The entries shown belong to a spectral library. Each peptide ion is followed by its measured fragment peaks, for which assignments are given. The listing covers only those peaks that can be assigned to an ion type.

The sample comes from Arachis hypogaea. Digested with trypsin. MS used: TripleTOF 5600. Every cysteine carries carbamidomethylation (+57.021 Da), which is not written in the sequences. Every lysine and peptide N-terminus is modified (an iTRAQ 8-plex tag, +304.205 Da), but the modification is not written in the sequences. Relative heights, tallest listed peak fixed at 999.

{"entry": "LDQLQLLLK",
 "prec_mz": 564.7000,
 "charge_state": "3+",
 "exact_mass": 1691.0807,
 "peak_mz": [305.210, 390.301, 418.292, 451.317, 533.321, 633.396, 661.391, 677.489, 746.467, 774.467, 790.558, 902.529, 1015.601],
 "rel_int": [317, 118, 513, 999, 450, 110, 714, 236, 85, 257, 88, 401, 166],
 "ann": ["tag ion", "a1", "b1", "y1", "b2", "a3", "b3", "y3", "a4", "b4", "y4", "b5", "b6"]}
Match confidence: near certain

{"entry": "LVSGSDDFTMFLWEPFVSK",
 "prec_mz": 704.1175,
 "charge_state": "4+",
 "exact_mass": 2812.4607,
 "peak_mz": [159.090, 390.301, 418.296, 451.320, 517.369, 538.353, 586.398, 637.413, 863.461, 863.515, 881.532, 978.487, 1125.582, 1208.604, 1226.632],
 "rel_int": [610, 153, 999, 403, 717, 896, 129, 236, 105, 100, 297, 269, 148, 159, 128],
 "ann": ["imm. W", "a1", "b1", "y1", "b2", "y2", "b3-H2O", "y3", "b6", "y5-H2O", "y5", "b7", "b8", "b9-H2O", "b9"]}
Match confidence: near certain